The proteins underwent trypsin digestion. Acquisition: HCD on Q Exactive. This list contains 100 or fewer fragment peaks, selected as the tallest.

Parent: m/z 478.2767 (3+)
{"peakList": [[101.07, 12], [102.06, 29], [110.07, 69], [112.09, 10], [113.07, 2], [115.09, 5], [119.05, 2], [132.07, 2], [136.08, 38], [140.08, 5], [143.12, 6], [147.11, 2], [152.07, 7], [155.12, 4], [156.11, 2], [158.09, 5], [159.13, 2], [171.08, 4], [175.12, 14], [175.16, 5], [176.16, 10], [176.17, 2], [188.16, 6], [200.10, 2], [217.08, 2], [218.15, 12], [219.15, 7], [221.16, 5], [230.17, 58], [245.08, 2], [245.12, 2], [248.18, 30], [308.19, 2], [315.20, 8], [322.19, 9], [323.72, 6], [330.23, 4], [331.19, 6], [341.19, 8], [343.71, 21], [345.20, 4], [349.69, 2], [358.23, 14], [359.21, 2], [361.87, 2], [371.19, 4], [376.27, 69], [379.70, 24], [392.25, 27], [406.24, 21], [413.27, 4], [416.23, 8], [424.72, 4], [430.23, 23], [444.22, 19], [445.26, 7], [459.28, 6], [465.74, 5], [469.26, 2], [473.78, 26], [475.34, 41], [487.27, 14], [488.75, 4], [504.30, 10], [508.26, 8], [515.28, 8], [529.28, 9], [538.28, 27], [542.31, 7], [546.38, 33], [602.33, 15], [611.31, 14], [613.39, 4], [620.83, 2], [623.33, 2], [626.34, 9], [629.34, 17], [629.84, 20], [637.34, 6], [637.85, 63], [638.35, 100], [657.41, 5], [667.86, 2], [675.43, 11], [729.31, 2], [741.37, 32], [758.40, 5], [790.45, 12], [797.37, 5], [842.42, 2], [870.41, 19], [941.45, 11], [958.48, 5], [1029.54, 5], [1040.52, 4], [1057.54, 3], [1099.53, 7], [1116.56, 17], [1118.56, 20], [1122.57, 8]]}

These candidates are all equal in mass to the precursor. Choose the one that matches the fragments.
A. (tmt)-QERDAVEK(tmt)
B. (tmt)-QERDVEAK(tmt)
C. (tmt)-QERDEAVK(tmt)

C
Count of matched b and y ions: 11 for A, 11 for B and 15 for C.

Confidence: 99%
Explained peaks: imm Q (101.07); imm E (102.06); imm R-NH3 (112.09); cleaved tag (230.17); b3++ (322.19); a1 (330.23); b1 (358.23); b4-NH3++ (371.19); y1 (376.27); b4++ (379.70); b5++ (444.22); a2 (459.28); b2-H2O (469.26); y6++ (473.78); y2 (475.34); b2 (487.27); b7++ (529.28); y3 (546.38); b3-NH3 (626.34); y4-H2O (657.41); y4 (675.43); b4-NH3 (741.37); b4 (758.40); y5 (790.45); b5-NH3 (870.41); b6-NH3 (941.45); b6 (958.48); b7-NH3 (1040.52); b7 (1057.54)